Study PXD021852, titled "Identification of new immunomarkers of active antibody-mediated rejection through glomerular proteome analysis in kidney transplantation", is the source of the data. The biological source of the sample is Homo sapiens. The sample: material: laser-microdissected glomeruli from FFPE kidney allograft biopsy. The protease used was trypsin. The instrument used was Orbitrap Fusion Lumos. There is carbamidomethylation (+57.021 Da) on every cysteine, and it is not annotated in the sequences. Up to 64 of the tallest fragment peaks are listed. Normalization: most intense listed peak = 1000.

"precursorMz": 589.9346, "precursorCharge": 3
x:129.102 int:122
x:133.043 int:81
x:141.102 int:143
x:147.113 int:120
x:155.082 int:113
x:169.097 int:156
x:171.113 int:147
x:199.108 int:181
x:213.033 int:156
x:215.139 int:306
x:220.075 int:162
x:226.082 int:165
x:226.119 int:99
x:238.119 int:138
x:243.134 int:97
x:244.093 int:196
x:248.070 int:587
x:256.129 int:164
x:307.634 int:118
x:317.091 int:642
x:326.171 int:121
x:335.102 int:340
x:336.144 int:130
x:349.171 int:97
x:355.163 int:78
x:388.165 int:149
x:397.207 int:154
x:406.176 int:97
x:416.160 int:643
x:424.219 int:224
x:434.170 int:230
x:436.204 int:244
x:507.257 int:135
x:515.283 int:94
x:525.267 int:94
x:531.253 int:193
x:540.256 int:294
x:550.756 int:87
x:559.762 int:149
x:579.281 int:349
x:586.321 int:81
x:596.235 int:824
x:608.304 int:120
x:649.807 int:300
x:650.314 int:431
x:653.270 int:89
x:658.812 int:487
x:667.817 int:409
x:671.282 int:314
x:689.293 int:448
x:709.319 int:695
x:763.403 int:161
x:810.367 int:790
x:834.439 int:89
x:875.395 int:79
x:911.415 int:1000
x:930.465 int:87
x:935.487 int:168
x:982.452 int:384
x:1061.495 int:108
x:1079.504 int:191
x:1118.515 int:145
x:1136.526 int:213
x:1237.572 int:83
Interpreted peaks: 911.415 (y8+), 596.235 (y5+), 810.367 (y7+), 709.319 (y6+), 416.160 (b4-H2O+), 317.091 (b3-H2O+), 248.070 (b2+), 658.812 (y13-H2O++), 689.293 (b7+), 667.817 (y13++), 982.452 (y9+), 335.102 (b3+), 671.282 (b7-H2O+), 215.139 (internal TI), 540.256 (y10++), 436.204 (y4+), 434.170 (b4+), 424.219 (internal PTGPA), 1136.526 (y11+), 531.253 (y10-H2O++), 1079.504 (y10+), 199.108 (internal PT), 256.129 (internal PTG), 220.075 (a2+), 169.097 (internal PA), 559.762 (y11-H2O++), 171.113 (internal PT-CO), 1118.515 (y11-H2O+), 141.102 (internal PA-CO), 238.119 (internal PTG-H2O), 129.102 (y1-H2O+), 147.113 (y1+), 155.082 (internal GP), 1061.495 (y10-H2O+), 226.119 (internal GPA), 406.176 (a4+), 349.171 (y3+), 525.267 (internal PTGPAT), 1237.572 (y12+), 133.043 (imm(C(cam))), 355.163 (y6++)
Top hit: SCSVPTGPATTICSSDK [high]
PTMs: only the fixed ones
Calculated mass: 1766.7815 Da
Bond coverage: 14 of 16
Protein's organism: Homo sapiens
Stretches of unproven order: S1-C2, S15-D16